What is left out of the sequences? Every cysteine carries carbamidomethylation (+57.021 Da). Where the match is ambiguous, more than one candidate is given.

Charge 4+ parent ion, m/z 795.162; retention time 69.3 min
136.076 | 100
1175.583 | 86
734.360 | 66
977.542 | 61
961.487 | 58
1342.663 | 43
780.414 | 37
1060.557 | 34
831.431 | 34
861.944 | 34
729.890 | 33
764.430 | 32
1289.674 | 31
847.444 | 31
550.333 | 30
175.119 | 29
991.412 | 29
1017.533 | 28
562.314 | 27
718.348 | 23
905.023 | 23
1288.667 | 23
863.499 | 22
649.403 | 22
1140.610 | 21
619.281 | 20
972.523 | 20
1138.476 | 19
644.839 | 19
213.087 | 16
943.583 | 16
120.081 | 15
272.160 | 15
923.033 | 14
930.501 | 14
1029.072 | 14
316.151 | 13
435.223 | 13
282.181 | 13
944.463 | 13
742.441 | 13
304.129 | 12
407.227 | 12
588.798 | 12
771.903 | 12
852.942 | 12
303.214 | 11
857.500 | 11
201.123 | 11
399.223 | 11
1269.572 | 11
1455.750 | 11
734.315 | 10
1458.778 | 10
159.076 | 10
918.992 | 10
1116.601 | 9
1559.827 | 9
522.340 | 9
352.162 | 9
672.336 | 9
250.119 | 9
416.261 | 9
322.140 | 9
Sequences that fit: {"VSLIHVDVNYSDLYTGLIDVNLGDMQKR": 0.99}
Intensity explained: 72%; Cleavages seen: 19 of 27; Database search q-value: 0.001; Species: Escherichia coli; Observed mass: 3176.619 Da
Fragment annotation: Imm-Y = 136.076 | TG internal = 159.076 | y1 = 175.119 | SL internal = 201.123 | TGL internal = 272.160 | b3-H2O = 282.181 | y2 = 303.214 | YTG-H2O internal = 304.129 | SDL internal = 316.151 | YTG internal = 322.140 | HVD internal = 352.162 | GLID internal = 399.223 | LYTG internal = 435.223 | a5 = 522.340 | b5 = 550.333 | y4 = 562.314 | y11++ = 644.839 | b6 = 649.403 | y13++ = 729.890 | y6 = 734.360 | b7 = 764.430 | y14-NH3++ = 771.903 | y14++ = 780.414 | y7 = 847.444 | y15-H2O++ = 852.942 | y15++ = 861.944 | b8 = 863.499 | y8-NH3 = 944.463 | y8 = 961.487 | b9 = 977.542 | y9 = 1060.557 | b10 = 1140.610 | y10 = 1175.583 | y11 = 1288.667 | y11 isotope = 1289.674 | b12 = 1342.663 | b13 = 1455.750 | y13 = 1458.778 | y14 = 1559.827

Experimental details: Taxonomy: Escherichia coli. E. coli K-12 lysate SEC-fractionated, crosslinked with DSS, pooled, reduced/alkylated, LysC/trypsin digested, SCX and hSAX fractionated; nano-RP C18 50 cm LC, Q Exactive HF (or Fusion Lumos), top10 stepped-HCD, precursors z=3-6. Sample details: material: Fanconi anaemia monoubiquitin ligase complex; extract: SCX fractionation; fraction: SCX 16. Proteins were digested with trypsin.